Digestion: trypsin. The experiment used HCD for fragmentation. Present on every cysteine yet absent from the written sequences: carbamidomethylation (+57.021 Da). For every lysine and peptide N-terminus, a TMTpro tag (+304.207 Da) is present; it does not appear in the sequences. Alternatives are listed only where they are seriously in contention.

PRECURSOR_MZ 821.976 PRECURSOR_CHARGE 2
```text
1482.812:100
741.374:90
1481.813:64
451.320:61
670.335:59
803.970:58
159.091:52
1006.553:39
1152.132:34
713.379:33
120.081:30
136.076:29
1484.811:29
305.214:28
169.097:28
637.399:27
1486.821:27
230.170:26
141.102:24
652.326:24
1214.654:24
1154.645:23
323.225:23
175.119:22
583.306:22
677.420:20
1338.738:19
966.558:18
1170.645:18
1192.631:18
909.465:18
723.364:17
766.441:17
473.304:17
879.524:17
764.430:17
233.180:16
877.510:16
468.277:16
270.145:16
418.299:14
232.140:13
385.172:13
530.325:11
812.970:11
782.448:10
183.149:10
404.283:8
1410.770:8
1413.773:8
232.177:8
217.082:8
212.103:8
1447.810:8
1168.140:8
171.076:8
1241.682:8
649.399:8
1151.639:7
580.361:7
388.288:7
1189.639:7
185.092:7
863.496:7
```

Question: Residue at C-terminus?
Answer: Lysine, i.e. K.

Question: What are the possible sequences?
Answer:
1) PAGFSLEWK (confidence 99%)

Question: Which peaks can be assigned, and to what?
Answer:
120.081 imm F
159.091 imm W
305.214 intact tag
451.320 y(1)
473.304 b(2)
530.325 b(3)
637.399 y(2)
764.430 b(5)
766.441 y(3)
812.970 precursor-H2O²⁺
877.510 b(6)
879.524 y(4)
966.558 y(5)
1006.553 b(7)
1170.645 y(7)
1192.631 b(8)
1241.682 y(8)

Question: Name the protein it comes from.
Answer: Sacsin (Sacs, Q9JLC8), residues 2224 to 2232.